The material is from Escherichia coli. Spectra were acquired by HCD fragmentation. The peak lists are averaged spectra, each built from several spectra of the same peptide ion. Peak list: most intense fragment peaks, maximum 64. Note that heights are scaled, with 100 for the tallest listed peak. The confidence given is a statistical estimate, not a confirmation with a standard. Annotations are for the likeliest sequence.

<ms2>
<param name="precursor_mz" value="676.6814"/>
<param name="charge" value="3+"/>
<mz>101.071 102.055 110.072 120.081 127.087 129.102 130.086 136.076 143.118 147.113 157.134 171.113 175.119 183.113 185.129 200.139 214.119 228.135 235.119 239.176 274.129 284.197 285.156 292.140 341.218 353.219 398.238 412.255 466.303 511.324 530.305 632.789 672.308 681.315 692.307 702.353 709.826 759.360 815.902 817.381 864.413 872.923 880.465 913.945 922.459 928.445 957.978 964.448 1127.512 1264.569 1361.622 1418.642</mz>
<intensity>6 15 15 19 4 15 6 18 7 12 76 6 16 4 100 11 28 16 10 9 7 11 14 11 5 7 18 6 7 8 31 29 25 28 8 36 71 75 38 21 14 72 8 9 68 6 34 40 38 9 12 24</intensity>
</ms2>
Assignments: 101.071 is Q immonium; 110.072 is H immonium; 120.081 is F immonium; 136.076 is Y immonium; 143.118 is int. AV-CO; 157.134 is a2; 171.113 is int. AV; 175.119 is y1; 185.129 is b2; 200.139 is int. NL-CO; 214.119 is int. VN; 228.135 is int. NL; 235.119 is int. PH; 284.197 is b3; 285.156 is int. AVN; 292.140 is int. GPH; 398.238 is b4; 511.324 is b5; 530.305 is y4; 632.789 is y10++; 672.308 is y11-H2O++; 681.315 is y11++; 702.353 is y6; 709.826 is y12++; 759.360 is y13++; 815.902 is y14++; 817.381 is y7; 864.413 is y15-NH3++; 872.923 is y15++; 913.945 is y16-NH3++; 922.459 is y16++; 957.978 is y17++; 964.448 is y8; 1127.512 is y9; 1264.569 is y10; 1361.622 is y11; 1418.642 is y12
Candidates, best first:
#1 LAVNLVGPHYFDGDNQLR (0.99)
PTMs: none
Formula: C91H138N26O27
Bond coverage: 14 of 17
Residues whose order the peaks leave open: G13-D14, N15-L17